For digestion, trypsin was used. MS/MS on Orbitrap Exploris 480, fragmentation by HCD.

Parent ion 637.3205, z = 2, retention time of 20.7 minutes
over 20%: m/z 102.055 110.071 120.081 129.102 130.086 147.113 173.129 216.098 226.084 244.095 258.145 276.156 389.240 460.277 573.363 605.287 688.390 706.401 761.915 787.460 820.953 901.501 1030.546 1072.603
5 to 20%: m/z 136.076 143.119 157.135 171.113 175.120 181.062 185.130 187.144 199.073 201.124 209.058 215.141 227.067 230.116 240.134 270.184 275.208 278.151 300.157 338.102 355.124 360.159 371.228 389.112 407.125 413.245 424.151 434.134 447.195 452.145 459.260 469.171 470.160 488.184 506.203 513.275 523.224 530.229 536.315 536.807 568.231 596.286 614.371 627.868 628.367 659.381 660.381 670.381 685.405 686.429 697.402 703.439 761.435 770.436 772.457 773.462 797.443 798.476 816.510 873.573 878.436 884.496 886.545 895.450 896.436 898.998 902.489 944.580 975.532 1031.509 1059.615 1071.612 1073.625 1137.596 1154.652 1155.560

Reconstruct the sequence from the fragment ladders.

The neutral mass calculated from the precursor m/z 637.3205 and charge 2+ is 1272.626 Da.

y series, read from the C-terminus, starting from water plus a proton (19.018):
y1 147.113: +128.095 = K
y2 276.156: +129.043 = E
y3 389.240: +113.084 = L/I
y4 460.277: +71.037 = A
y5 573.363: +113.086 = L/I
y6 688.390: +115.027 = D
y7 787.460: +99.070 = V
y8 901.501: +114.041 = N
y9 1030.546: +129.045 = E
From the final y ion to the whole peptide (MH+): 243.09 = a gap consistent with D + Q, or E + N, or G + W

Reading, N- to C-terminus: <243.09>ENVDLALEK (unresolved stretches are given as masses). L stands for leucine or isoleucine, which have the same mass.

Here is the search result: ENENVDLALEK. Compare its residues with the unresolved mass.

The gap of 243.09 is EN, calculated 243.086.
The whole peptide comes to 1272.620 Da, against 1272.626 measured.

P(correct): 0.99
Peak assignments: y1 (147.113), y2 (276.156), y3 (389.240), y4 (460.277), y5 (573.363), y6 (688.390), y7 (787.460), y8 (901.501), y9 (1030.546), b2 (244.095), y1-H2O (129.102), y1-NH3 (130.086), y2-H2O (258.145), y3-H2O (371.228), y6-H2O (670.381), y7-NH3 (770.436), b2-H2O (226.084), b2-NH3 (227.067), b3-H2O (355.124), b4-H2O (469.171), a1 (102.055), a2 (216.098), internal DLA (300.157)